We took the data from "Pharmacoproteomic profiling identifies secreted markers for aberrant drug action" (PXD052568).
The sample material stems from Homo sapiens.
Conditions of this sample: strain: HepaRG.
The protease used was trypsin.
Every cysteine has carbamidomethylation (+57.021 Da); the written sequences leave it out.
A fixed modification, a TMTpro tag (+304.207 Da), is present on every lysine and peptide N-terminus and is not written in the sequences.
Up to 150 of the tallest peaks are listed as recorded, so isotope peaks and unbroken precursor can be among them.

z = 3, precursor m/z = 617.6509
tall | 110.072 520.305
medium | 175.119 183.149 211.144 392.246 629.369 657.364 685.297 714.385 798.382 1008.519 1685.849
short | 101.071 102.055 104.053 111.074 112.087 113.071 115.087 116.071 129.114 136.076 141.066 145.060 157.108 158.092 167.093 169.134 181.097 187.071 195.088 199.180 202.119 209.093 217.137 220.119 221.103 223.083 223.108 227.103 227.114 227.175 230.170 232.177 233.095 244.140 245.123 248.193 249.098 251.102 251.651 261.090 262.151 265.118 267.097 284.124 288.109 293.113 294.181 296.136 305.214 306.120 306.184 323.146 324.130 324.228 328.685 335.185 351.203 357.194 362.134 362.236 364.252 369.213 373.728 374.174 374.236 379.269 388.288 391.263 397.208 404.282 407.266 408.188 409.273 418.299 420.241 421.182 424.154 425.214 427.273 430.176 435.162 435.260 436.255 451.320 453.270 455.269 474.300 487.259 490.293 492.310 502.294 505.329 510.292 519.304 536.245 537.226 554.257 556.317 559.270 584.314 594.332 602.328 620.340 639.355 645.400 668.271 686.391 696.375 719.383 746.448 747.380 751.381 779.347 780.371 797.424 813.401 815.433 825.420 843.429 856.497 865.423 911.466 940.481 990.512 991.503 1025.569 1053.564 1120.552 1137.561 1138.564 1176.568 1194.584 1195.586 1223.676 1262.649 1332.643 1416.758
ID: SQHGEPLLMEYSR (confidence 0.99)
Formula: C74[13C]7H128N20[15N]2O25S
Monoisotopic mass: 1849.9317 Da
Error: -0.5 ppm
Matched intensity: 82%
Bond coverage: 12 of 12
Protein: Galactose-1-phosphate uridylyltransferase (GALT, P07902)
Location: 211-223
Taxon: Homo sapiens
Order not shown by the fragments: none
Interpreted peaks: 175.119 y1 +R, 262.151 y2 +S, 425.214 y3 +Y, 554.257 y4 +E, 685.297 y5 +M, 798.382 y6 +L, 911.466 y7 +L, 1008.519 y8 +P, 1137.561 y9 +E, 1194.584 y10 +G, 392.246 b1 +S, 520.305 b2 +Q, 657.364 b3 +H, 714.385 b4 +G, 843.429 b5 +E, 940.481 b6 +P, 1053.564 b7 +L, 157.108 y1-H2O, 158.092 y1-NH3, 244.140 y2-H2O, 245.123 y2-NH3, 408.188 y3-NH3, 536.245 y4-H2O, 537.226 y4-NH3, 668.271 y5-NH3, 780.371 y6-H2O, 990.512 y8-H2O, 1176.568 y10-H2O, 502.294 b2-H2O, 639.355 b3-H2O, 696.375 b4-H2O, 825.420 b5-H2O, 364.252 a1, 492.310 a2, 629.369 a3, 686.391 a4, 815.433 a5, 1025.569 a7, 167.093 HG-CO internal, 183.149 PL-CO internal, 187.071 GE internal, 195.088 HG internal, 199.180 LL-CO internal, 209.093 EP-H2O internal, 211.144 PL internal, 223.108 YS-CO internal, 227.103 EP internal, 227.175 LL internal, 233.095 ME-CO internal, 251.102 YS internal, 261.090 ME internal, 265.118 EY-CO internal, 284.124 GEP internal, 293.113 EY internal, 306.120 HGE-H2O internal, 323.146 QHG internal, 324.130 HGE internal, 324.228 PLL internal, 374.174 LME internal, 397.208 GEPL internal, 421.182 HGEP internal, 424.154 MEY internal, 453.270 EPLL internal, 455.269 PLLM internal, 487.259 LLME internal, 584.314 PLLME internal, 747.380 PLLMEY internal, 101.071 imm. Q, 102.055 imm. E, 104.053 imm. M, 110.072 imm. H, 112.087 imm. R-NH3, 129.114 imm. R, 136.076 imm. Y, 305.214 intact tag, 111.074 imm. H iso1